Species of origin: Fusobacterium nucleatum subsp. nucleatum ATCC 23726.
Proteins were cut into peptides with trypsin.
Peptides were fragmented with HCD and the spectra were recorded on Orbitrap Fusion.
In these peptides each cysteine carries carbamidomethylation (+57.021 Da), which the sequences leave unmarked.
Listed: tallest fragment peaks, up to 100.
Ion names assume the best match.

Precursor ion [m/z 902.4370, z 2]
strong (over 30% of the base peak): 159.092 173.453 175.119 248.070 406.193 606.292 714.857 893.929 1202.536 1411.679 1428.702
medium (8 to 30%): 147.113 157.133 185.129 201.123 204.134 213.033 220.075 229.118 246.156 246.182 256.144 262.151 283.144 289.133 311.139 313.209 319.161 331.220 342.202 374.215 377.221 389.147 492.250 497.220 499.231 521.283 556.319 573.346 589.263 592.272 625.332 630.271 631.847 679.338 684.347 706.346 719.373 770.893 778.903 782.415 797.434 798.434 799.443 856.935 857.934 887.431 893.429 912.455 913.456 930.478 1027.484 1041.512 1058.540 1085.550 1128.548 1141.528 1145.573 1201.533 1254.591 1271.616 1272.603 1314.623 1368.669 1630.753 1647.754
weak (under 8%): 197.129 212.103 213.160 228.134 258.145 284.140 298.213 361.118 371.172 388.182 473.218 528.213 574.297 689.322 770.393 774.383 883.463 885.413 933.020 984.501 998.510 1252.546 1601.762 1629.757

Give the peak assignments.
y1: 175.119
y2: 331.220
y4: 573.346
y6: 799.443
y7: 930.478
y9: 1058.540
y10: 1145.573
y12: 1428.702
y12²⁺: 714.857
y13²⁺: 778.903
b2: 248.070
b4: 473.218
b14: 1629.757
y2-H2O: 313.209
y4-NH3: 556.319
y6-NH3: 782.415
y7-NH3: 913.456
y8-NH3: 984.501
y9-NH3: 1041.512
y10-NH3: 1128.548
y11-NH3: 1314.623
y12-NH3: 1411.679
y12-NH3²⁺: 706.346
y13-NH3²⁺: 770.393
a2: 220.075
a14: 1601.762
precursor-H2O²⁺: 893.429
precursor-NH3²⁺: 893.929
internal PW-CO: 256.144
internal PW: 284.140
internal CK: 289.133
internal PWS: 371.172
internal PWSGA: 499.231
internal PEIER: 625.332
internal PWSGAM: 630.271
imm(W): 159.092
y13-NH3²⁺ 13C: 770.893
b14 13C: 1630.753

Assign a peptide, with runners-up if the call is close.
SCKPWSGAMPEIERR
Certainty: 99%

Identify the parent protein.
R-phenyllactate dehydratase, medium subunit (fldB, D5RC20), residues 357 to 371.

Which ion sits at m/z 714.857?
The peak at m/z 714.857 belongs to y12²⁺, i.e. the last 12 residues (PWSGAMPEIERR), charge 2+.

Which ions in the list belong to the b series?
b2, b4 and b14.